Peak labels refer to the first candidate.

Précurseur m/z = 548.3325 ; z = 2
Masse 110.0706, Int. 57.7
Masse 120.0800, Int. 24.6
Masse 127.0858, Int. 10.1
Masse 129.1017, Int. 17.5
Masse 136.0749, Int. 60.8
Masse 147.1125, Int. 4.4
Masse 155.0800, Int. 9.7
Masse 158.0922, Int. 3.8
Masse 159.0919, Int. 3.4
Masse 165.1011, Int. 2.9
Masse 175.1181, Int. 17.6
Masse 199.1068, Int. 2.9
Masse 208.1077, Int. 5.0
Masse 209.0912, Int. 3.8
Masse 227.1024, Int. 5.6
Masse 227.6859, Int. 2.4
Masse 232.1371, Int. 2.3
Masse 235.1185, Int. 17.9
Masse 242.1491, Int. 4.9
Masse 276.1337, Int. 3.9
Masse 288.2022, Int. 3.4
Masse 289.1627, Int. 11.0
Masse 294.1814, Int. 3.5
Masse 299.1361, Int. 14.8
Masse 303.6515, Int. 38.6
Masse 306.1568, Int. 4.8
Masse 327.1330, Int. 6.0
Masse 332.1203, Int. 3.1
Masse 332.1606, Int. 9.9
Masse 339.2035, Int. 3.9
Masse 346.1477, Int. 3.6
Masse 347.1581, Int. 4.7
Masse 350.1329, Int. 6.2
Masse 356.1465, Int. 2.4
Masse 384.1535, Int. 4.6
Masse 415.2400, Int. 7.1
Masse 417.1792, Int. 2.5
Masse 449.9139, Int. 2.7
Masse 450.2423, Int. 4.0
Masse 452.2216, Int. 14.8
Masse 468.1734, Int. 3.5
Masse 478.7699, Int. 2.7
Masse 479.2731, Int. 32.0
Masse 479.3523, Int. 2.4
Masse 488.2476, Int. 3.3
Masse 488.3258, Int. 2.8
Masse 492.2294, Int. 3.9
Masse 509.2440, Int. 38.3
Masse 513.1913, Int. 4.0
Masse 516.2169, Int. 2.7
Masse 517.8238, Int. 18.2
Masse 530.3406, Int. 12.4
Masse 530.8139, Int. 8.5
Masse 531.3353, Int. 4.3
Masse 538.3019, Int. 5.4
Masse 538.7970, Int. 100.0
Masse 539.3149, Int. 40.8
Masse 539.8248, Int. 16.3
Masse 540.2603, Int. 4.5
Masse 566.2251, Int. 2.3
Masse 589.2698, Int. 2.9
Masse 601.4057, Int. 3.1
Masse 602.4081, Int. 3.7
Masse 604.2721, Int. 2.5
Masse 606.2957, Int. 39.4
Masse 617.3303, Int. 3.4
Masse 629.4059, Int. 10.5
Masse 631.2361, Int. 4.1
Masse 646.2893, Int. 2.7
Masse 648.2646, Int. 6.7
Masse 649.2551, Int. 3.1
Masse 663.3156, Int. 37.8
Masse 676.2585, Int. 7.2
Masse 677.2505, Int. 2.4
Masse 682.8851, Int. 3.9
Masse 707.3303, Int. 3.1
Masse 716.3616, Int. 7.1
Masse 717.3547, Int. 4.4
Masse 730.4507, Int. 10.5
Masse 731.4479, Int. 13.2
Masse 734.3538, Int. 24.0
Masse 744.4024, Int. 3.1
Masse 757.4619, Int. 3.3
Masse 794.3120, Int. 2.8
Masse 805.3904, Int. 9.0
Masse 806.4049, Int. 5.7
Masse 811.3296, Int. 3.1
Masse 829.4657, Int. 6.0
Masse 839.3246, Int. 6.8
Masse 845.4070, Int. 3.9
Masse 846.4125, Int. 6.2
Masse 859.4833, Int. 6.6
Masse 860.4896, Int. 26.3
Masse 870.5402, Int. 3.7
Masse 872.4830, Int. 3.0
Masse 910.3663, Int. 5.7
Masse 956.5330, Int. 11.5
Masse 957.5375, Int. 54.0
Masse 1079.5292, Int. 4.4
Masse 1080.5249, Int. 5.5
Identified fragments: 175.1181 [y1], 539.8248 [precursor-NH3²⁺], 530.3406 [y4], 629.4059 [y5], 208.1077 [b2-H2O], 450.2423 [b4-NH3], 339.2035 [b3], 209.0912 [b2-NH3], 158.0922 [y1-NH3], 870.5402 [y7], 288.2022 [y2], 757.4619 [y6]
Potential peptides:
1. QPLQVAK[Carbamyl]IR [0.40]
2. other [0.60]
Measured neutral mass: 1094.650 Da

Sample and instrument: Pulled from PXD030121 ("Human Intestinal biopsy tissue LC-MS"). Sample origin: Homo sapiens. Recorded for this sample: material: colon biopsy tissue; clinical group: severe ulcerative colitis; treatment: none (no infliximab history). Proteins were subjected to digestion with trypsin. The fragmentation method was HCD, and the measurements were made on Orbitrap Exploris 480.